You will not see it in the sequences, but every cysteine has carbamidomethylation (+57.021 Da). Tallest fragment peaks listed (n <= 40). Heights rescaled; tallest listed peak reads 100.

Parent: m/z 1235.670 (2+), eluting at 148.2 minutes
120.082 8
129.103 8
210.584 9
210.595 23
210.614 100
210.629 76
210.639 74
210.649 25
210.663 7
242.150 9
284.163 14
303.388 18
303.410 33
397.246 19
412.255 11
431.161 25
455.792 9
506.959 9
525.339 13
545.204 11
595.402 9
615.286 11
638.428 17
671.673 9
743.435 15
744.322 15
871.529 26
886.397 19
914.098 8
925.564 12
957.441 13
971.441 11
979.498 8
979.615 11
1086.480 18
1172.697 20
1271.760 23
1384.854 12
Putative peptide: DINPMSDLAEIVSTIKPSVLIGAS - 90%
Modified residues: none; Calculated monoisotopic mass: 2469.3036 Da; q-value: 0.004; Species: Drosophila melanogaster
Assigned peaks: {"y8": 743.435, "y9": 871.529, "b8": 886.397, "b9": 957.441, "b10": 1086.480, "y12": 1172.697, "y13": 1271.760, "y14": 1384.854}

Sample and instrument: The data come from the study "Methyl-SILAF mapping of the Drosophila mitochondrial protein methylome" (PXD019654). The sample under study is from Drosophila melanogaster. Larvae grown on holidic food with light or isotope-labelled serine; total larval proteins reduced, alkylated, trypsin-digested, desalted on C18; LC-MS/MS on Q Exactive HF. Digestion: trypsin. Tandem mass spectra were obtained by HCD.